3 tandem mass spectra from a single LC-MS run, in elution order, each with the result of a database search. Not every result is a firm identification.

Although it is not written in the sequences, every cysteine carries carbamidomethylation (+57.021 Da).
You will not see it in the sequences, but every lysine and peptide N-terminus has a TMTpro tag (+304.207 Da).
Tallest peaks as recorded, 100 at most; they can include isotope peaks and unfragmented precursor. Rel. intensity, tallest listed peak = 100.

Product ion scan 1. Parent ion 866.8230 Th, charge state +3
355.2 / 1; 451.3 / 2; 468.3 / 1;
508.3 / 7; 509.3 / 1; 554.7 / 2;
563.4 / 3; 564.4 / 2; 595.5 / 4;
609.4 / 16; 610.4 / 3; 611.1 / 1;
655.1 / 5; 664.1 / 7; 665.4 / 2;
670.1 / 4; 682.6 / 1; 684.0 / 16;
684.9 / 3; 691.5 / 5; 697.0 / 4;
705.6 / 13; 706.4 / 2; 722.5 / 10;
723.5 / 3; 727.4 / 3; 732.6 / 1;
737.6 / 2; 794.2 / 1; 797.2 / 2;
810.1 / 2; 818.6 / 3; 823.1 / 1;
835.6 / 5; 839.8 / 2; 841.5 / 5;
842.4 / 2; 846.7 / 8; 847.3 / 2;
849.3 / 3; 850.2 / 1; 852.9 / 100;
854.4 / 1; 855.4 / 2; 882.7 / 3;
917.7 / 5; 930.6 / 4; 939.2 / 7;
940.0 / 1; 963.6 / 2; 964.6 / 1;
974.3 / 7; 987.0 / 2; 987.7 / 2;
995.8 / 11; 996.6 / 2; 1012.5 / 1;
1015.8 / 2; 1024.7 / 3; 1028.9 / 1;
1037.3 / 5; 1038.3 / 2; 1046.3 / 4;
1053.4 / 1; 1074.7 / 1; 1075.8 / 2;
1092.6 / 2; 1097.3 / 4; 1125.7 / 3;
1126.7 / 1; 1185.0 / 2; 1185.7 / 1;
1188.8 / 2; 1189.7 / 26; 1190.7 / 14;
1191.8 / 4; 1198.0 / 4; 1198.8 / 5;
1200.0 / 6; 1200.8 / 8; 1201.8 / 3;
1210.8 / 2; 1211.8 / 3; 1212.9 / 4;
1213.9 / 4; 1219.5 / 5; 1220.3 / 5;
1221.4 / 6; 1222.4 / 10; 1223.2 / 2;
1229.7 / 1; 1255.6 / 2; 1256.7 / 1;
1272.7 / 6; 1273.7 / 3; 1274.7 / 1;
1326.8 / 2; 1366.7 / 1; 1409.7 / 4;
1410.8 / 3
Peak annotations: y8 (1189.7) | y3 (609.4) | y8 13C (1190.7) | b9^2+ (705.6) | b14^2+ (995.8) | y4 (722.5) | b13^2+ (939.2) | y2 (508.3) | b8 (1272.7) | y5 (835.6) | b9 (1409.7) | y8^2+ (595.5) | y16^2+ (1097.3) | b7 (1125.7) | b8 13C (1273.7) | b4 (727.4) | y4 13C (723.5) | y3 13C (610.4) | b9 13C (1410.8) | y6 (963.6) | y1 (451.3) | y7 (1092.6) | y9 (1326.8) | b7 13C (1126.7) | y6 13C (964.6) | y2 13C (509.3)
Top hit: TGTYRQ(deam)LFHPEQLITGK (fairly high, 95%)

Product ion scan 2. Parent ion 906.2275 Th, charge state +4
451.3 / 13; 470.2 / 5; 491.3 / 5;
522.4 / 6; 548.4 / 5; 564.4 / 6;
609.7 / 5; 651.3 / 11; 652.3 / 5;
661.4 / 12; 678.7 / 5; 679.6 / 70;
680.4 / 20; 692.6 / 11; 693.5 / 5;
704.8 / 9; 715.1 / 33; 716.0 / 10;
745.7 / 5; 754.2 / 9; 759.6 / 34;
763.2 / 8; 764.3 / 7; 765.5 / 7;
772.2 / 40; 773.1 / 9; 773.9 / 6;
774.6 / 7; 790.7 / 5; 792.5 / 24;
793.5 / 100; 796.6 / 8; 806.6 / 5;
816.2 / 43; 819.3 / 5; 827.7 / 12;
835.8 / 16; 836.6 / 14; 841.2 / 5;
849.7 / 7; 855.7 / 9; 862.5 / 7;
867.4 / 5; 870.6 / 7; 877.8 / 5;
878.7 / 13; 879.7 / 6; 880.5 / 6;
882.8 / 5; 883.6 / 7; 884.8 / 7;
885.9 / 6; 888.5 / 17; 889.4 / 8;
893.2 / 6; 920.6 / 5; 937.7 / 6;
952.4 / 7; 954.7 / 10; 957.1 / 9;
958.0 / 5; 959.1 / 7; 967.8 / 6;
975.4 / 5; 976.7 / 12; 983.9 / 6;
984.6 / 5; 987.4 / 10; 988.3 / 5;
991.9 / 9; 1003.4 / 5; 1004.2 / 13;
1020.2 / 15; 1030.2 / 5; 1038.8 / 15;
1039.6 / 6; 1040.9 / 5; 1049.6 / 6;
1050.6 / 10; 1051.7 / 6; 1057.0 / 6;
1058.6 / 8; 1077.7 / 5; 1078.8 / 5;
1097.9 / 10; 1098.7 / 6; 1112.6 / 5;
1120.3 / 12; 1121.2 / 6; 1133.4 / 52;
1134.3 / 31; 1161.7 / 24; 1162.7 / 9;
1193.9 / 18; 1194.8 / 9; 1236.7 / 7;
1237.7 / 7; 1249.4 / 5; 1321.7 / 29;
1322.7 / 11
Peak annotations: y9^2+ (679.6) | b17^2+ (1133.4) | y4 or b5 (772.2) | y10^2+ (715.1) | y17^2+ (1193.9) | y12^2+ (835.8) | y15^2+ (1038.8) | y1 (451.3) | y16^2+ or b8-17 (1120.3) | b14^2+ (976.7) | b16^2+ (1097.9) | b5-18 or y4-18 (754.2) | y14^2+ (957.1) | y6 (1003.4)
Top hit: LGLALN(deam)YSVFYYEIQNAPEQACHLAK (medium, 80%); another sequence or form (very low, 20%)

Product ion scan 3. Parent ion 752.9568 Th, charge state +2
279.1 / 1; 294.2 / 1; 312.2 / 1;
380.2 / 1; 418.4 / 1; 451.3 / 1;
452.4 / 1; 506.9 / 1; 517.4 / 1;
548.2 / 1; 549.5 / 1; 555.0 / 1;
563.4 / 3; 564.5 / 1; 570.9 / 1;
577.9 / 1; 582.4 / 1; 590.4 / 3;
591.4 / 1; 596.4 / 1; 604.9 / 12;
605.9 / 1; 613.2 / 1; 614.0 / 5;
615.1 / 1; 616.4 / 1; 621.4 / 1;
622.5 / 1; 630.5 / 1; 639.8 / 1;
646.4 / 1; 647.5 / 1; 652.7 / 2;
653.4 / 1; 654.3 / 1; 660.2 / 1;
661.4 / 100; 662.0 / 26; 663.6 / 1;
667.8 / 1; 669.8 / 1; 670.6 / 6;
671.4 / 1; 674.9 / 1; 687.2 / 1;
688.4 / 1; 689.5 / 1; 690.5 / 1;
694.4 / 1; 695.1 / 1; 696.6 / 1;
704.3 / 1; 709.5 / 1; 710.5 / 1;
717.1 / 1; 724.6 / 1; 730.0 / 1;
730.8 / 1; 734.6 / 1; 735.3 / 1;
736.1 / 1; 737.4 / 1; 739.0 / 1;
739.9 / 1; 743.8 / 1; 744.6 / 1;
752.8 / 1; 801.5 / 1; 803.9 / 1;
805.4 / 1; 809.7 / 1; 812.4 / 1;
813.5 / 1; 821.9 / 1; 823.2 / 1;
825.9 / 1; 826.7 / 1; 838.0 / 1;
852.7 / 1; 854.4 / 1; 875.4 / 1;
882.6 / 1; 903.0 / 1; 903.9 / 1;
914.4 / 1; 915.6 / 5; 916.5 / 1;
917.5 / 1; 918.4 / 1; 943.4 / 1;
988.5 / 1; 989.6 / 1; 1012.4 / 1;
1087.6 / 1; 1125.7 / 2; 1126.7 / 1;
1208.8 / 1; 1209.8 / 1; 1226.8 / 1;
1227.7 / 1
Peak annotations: b6 (915.6) | y5 (590.4) | b8 (1125.7) | b6 13C (916.5) | b8 13C (1126.7) | y5 13C (591.4)
Top hit: LVINGNPITIF (fairly high, 90%)

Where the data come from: Sample origin: Homo sapiens. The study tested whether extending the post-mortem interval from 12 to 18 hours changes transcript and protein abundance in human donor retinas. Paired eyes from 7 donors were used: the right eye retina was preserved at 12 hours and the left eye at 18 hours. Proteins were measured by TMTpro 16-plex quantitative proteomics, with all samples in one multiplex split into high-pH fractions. The sample: material: retina (macular punch inferior to fovea); mixed in multiplex: post-mortem interval 12 h and 18 h, 7 donors; fraction: high pH fraction 32% acetonitrile. The proteins underwent trypsin digestion. Measured on Orbitrap Eclipse (CID). Fragment tolerance: 0.5 m/z.